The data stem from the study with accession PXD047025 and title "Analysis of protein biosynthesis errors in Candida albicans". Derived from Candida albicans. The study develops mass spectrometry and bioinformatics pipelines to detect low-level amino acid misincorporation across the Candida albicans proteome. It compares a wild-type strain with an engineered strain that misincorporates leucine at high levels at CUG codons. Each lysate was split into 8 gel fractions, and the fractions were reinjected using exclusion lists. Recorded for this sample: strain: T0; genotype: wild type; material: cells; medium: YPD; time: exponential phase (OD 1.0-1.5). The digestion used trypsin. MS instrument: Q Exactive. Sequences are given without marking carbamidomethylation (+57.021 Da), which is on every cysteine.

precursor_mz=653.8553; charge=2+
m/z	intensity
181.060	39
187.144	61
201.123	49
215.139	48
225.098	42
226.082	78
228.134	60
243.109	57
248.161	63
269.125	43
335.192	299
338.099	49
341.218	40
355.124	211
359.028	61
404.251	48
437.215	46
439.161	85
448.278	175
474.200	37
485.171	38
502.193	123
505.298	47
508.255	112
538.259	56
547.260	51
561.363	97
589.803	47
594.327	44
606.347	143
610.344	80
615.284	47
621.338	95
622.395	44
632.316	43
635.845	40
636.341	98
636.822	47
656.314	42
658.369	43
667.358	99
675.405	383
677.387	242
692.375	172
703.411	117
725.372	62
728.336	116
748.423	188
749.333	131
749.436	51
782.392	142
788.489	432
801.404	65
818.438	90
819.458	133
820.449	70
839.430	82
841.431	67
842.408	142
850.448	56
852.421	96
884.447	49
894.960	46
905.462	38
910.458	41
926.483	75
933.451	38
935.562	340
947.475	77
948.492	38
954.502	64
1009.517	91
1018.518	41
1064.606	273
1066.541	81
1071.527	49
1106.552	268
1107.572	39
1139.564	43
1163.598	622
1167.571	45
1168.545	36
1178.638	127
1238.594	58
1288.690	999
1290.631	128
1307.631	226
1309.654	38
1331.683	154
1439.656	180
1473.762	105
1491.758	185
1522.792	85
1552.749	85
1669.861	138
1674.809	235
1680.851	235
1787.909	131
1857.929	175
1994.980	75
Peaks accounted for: y2 = 248.161; y3 = 335.192; y4 = 448.278; y5 = 561.363; y6 = 675.405; y7 = 788.489; y8 = 935.562; y9 = 1064.606; y10 = 1178.638; b2 = 243.109; b2-H2O = 225.098; b2-NH3 = 226.082; b3-NH3 = 355.124; b4-NH3 = 502.193; b5-NH3 = 615.284; b6-H2O = 728.336; b7-NH3 = 842.408; b8-H2O = 954.502; int. LNI = 341.218
Best candidate: QNEFLNIISTK
Match confidence: 0.99
Modified residues: none
Chemical formula: C58H95N15O19
Monoisotopic mass: 1305.6929 Da
Cleavages seen: 9 of 10
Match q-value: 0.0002
Protein match: Ribosome maturation protein SDO1 (CAALFM_C402880CA, Q5AF99)
Species: Candida albicans
Observed mass: 1305.696 Da
Stretches of unproven order: T10-K11